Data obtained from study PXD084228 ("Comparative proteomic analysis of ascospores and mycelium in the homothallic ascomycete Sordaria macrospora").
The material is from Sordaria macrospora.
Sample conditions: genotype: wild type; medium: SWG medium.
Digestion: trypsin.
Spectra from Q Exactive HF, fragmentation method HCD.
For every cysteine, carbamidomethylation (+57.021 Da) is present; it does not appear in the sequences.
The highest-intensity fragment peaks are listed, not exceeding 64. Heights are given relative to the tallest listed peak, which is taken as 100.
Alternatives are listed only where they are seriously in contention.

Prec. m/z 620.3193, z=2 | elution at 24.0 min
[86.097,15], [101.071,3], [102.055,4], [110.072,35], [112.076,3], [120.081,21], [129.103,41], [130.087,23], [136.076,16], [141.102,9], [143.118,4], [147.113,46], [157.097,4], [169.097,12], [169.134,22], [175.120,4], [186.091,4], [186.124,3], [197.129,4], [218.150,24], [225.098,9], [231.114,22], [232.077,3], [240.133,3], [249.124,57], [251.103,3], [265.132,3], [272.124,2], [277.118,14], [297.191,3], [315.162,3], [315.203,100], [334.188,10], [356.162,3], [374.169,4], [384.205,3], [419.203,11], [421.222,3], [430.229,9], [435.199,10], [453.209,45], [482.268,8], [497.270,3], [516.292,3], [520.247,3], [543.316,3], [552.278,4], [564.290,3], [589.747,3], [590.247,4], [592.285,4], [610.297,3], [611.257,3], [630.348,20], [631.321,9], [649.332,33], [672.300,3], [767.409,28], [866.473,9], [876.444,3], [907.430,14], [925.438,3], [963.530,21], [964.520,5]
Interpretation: EFPVHSIDPAK
Confidence: probable, 90%
Close rivals: none
Modified residues: none | Error: -4.4 ppm | Share of listed intensity explained: 82% | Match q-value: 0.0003 | Source protein: adenosine kinase (SMACR_08849, A0A8S8ZX77) | Species: Sordaria macrospora | Residues the ladder does not order: E1-F2
Marked peaks:
* 315.20 = y3+
* 249.12 = a2+
* 147.11 = y1+
* 453.21 = int HSID
* 129.10 = y1-H2O+
* 110.07 = immonium H
* 649.33 = int PVHSID
* 767.41 = y7+
* 218.15 = y2+
* 130.09 = y1-NH3+
* 169.13 = int PV-CO
* 120.08 = immonium F
* 963.53 = y9+
* 630.35 = y6+
* 86.10 = immonium L/I
* 907.43 = b8-H2O+
* 277.12 = b2+
* 169.10 = int PA
* 334.19 = int PVH
* 141.10 = int PA-CO
* 866.47 = y8+
* 225.10 = int HS
* 430.23 = y4+
* 482.27 = y9++
* 197.13 = int PV
* 374.17 = b3+
* 592.29 = b5-H2O+
* 102.06 = a1+
* 925.44 = b8+
* 297.19 = y3-H2O+
* 610.30 = b5+
* 543.32 = y5+
* 384.21 = y7++
* 421.22 = int PVHS
* 356.16 = b3-H2O+